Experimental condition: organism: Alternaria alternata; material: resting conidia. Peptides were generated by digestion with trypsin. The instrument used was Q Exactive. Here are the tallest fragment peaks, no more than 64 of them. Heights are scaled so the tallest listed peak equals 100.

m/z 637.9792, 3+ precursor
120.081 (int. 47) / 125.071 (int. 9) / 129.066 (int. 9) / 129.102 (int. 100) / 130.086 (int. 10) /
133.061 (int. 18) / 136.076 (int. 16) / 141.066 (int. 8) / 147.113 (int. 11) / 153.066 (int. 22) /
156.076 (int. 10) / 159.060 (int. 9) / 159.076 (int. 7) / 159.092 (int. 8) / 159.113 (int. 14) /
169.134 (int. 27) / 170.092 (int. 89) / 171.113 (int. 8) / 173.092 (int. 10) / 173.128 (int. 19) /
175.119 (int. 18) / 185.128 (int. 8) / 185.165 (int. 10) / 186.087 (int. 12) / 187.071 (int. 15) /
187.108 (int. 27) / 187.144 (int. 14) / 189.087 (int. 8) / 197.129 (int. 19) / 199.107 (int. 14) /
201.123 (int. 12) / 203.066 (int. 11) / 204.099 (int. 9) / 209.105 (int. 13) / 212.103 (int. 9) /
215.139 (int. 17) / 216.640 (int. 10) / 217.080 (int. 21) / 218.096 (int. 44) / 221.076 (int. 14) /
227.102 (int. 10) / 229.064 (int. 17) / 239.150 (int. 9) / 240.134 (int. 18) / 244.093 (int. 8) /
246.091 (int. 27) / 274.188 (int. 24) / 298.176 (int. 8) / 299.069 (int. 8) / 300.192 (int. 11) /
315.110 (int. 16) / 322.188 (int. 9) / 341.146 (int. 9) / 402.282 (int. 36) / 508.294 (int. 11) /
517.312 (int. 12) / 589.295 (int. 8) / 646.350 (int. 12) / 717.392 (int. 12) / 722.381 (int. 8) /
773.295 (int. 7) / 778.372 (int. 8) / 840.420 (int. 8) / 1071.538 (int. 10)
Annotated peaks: 221.076 = y2 +DS, 246.091 = b2 +NM, 203.066 = y2-H2O, 229.064 = b2-NH3, 315.110 = b3-H2O, 218.096 = a2
Proposed sequence: NMSVIAHVDHGKSTLTDS
Confidence: toss-up, 50%